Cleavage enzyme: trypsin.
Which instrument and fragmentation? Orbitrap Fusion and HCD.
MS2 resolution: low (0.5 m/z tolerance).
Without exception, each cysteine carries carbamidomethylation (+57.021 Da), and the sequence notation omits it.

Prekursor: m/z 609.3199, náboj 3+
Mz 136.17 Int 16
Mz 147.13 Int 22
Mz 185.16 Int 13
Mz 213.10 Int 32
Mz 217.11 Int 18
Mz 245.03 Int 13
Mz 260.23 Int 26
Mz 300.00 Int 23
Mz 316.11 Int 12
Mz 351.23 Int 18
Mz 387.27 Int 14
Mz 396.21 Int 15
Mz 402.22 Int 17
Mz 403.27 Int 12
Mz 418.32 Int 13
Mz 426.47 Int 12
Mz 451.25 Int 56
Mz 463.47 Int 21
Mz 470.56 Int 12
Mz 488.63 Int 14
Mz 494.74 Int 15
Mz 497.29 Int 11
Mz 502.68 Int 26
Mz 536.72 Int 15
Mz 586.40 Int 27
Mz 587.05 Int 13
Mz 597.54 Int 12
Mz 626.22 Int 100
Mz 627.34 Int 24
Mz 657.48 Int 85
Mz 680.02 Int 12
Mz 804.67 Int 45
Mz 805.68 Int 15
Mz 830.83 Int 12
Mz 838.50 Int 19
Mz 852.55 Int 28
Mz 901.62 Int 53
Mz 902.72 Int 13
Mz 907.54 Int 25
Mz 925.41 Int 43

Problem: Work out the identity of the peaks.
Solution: 147.13 y(1), 260.23 y(2), 402.22 y(4), 586.40 y(6), 657.48 y(7), 804.67 y(8), 901.62 y(9), 451.25 y(9)²⁺, 494.74 y(10)²⁺, 626.22 b(5), 838.50 b(7), 925.41 b(8), 463.47 b(8)²⁺, 497.29 y(5)-H2O, 396.21 b(3)-H2O, 627.34 b(5) iso1, 805.68 y(8) iso1, 902.72 y(9) iso1

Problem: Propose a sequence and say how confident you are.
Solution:
- ERQPDPDSPFAALAALK | 99%

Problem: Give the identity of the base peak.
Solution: The m/z 626.22 peak is b(5), meaning the first 5 residues (ERQPD), charge 1+.

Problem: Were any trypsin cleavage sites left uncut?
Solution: missed=1; after R2.